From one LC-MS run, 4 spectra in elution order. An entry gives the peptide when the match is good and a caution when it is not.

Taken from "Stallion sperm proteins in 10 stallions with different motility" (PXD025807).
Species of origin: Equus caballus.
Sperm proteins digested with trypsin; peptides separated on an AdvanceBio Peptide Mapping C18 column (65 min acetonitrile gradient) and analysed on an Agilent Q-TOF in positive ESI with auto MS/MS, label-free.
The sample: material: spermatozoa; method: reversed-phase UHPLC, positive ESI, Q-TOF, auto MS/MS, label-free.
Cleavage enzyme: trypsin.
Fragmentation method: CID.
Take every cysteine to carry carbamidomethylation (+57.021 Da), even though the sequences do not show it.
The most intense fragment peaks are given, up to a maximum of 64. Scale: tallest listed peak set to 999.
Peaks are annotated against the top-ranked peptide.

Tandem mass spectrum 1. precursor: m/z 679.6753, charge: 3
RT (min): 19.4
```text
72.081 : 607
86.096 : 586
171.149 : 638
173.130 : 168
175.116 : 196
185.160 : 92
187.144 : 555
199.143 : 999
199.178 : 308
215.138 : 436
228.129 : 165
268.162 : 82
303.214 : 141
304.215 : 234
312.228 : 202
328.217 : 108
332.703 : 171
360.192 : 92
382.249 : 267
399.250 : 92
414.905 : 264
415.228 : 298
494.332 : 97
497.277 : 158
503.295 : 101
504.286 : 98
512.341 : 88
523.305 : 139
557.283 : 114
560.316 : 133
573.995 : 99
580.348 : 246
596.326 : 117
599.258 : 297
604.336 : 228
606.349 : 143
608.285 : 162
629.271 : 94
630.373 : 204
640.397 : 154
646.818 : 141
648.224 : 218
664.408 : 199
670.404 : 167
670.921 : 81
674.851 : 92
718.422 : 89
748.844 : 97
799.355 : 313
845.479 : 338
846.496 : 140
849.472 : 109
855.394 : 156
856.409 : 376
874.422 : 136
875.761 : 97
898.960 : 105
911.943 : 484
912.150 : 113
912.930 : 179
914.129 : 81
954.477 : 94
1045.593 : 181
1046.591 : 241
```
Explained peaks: 175.116 y1 +R | 874.422 y8 | 629.271 y11²⁺ +HMD | 855.394 y15²⁺ | 911.943 y16²⁺ +L | 215.138 b2 +TI | 328.217 b3 +L | 646.818 b11²⁺ | 856.409 y8-H2O | 187.144 a2 | 72.081 immonium V | 86.096 immonium L/I
Peptide: TILLTTHHMDEADVLGDR
Assignment confidence: fairly confident
Competing matches: none close
Elemental formula: C86H141N25O30S
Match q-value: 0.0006

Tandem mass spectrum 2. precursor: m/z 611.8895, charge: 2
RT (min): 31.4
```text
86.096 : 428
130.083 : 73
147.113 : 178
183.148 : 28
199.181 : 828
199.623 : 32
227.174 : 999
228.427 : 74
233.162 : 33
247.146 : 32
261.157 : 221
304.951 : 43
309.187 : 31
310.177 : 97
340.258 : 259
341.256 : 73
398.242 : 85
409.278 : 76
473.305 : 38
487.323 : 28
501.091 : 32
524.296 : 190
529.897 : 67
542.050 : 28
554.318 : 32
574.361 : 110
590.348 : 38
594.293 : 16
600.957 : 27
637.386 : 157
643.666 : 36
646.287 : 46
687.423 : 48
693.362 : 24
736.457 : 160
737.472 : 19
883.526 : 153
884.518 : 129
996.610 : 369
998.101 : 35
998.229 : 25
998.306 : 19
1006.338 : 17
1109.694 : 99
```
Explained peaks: 147.113 y1 +K | 310.177 y2 +Y | 637.386 y5 +ITL | 736.457 y6 +V | 883.526 y7 +F | 996.610 y8 +L | 1109.694 y9 +L | 227.174 b2 +IL | 340.258 b3 +L | 487.323 b4 +F | 199.181 a2 | 233.162 int(LF-CO) | 261.157 int(LF) | 86.096 immonium L/I
Peptide: ILLFVITLYK
Assignment confidence: confident
Competing matches: none close
Elemental formula: C63H103N11O13
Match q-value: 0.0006

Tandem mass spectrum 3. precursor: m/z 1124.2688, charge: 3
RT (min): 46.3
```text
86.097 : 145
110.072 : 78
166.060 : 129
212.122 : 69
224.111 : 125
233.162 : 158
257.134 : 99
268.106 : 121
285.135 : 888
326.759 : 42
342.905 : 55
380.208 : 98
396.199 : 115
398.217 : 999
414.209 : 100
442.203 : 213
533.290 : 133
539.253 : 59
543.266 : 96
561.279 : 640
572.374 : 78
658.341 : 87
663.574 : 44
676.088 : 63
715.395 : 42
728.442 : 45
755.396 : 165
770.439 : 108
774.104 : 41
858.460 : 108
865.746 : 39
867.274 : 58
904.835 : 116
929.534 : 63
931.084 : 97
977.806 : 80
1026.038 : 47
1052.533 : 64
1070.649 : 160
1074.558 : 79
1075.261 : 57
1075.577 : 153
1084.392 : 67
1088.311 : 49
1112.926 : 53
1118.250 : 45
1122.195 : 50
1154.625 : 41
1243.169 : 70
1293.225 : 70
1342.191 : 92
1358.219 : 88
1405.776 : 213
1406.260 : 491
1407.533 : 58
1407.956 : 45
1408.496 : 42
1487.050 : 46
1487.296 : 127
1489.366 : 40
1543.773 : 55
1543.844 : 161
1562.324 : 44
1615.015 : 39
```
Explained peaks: 1052.533 y9 | 1243.169 y21²⁺ | 1405.776 y24²⁺ +PEV | 1487.296 y25²⁺ +Y | 1543.844 y26²⁺ +L | 285.135 b2 +FH | 398.217 b3 +L | 561.279 b4 +Y | 658.341 b5 +P | 1562.324 b26²⁺ | 380.208 b3-H2O | 543.266 b4-H2O | 1118.250 precursor-H2O³⁺ | 414.209 int(HLY) | 86.097 immonium L/I | 110.072 immonium H
Peptide: FHLYPEVIIAFWYRTIVGLMNFIGLETK
Assignment confidence: fairly confident
Competing matches: none close
Elemental formula: C165H244N36O38S
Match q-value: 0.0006

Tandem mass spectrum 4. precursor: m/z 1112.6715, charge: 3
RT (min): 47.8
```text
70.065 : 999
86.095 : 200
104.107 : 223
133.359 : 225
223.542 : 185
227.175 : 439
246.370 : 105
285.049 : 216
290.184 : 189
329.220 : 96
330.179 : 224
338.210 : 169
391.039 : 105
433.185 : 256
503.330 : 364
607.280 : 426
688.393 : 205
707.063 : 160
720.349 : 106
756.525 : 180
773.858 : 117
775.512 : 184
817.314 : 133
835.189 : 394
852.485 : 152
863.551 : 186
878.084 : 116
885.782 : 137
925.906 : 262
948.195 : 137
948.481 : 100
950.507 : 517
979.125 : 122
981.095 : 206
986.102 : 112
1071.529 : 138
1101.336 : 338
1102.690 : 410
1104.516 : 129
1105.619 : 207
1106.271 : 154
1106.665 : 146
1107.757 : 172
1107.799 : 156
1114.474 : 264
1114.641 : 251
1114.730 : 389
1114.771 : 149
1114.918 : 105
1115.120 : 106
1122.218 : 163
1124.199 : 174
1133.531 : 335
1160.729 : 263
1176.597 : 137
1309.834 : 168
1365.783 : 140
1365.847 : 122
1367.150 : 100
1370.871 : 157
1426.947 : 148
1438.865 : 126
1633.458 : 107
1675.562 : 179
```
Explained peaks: 607.280 y6 | 227.175 b2 +II | 688.393 b6 | 1106.665 precursor-H2O³⁺ | 86.095 immonium L/I
Peptide: IIFSLNKGIFLLLIRFILFGIAILGGVCSK
Assignment confidence: tentative
Competing matches: none close